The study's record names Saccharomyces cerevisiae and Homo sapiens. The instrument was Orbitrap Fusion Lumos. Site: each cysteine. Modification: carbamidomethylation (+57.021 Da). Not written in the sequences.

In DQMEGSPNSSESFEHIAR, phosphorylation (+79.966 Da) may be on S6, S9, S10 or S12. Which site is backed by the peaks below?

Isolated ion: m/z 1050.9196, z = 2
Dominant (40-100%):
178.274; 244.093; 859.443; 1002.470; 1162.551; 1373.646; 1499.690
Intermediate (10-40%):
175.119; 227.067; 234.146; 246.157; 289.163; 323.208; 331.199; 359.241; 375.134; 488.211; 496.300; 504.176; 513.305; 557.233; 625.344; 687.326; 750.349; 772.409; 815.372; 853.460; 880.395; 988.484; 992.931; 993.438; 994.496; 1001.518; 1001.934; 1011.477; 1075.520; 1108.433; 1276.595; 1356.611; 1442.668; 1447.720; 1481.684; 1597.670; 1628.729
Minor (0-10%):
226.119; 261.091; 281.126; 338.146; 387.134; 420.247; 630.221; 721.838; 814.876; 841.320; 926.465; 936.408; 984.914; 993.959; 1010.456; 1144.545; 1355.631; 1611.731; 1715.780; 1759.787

The modification is on S6: DQMEGS(+79.97)PNSSESFEHIAR. Agreement with y10 at 1162.551, y11 at 1276.595 and y12 at 1373.646 is found for S6 but not for S9. Judged by y9 at 1075.520, y10 at 1162.551 and y12 at 1373.646, the fit is to S6 and not to S10. S6, not S12, is consistent with y7 at 859.443, y10 at 1162.551 and y12 at 1373.646.

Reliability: 0.99
Peak labels: y1 (175.12) | b2-NH3 (227.07) | b2 (244.09) | y2 (246.16) | ME internal (261.09) | y3 (359.24) | b3 (375.13) | y4 (496.30) | b4 (504.18) | y5 (625.34) | b6-H3PO4 (630.22) | y12++ (687.33) | y13-H3PO4++ (721.84) | y14-H3PO4++ (750.35) | y6 (772.41) | y15-H3PO4++ (814.88) | b8-H3PO4 (841.32) | y7 (859.44) | y16-H3PO4++ (880.40) | y8 (988.48) | precursor-H3PO4++ (1001.93) | y9 (1075.52) | y10-H2O (1144.55) | y10 (1162.55) | y11 (1276.60) | y12-H2O (1355.63) | y12-NH3 (1356.61) | y12 (1373.65) | y13-H3PO4 (1442.67) | y14-H3PO4 (1499.69) | y14 (1597.67) | y15-H3PO4 (1628.73) | y16-H3PO4 (1759.79)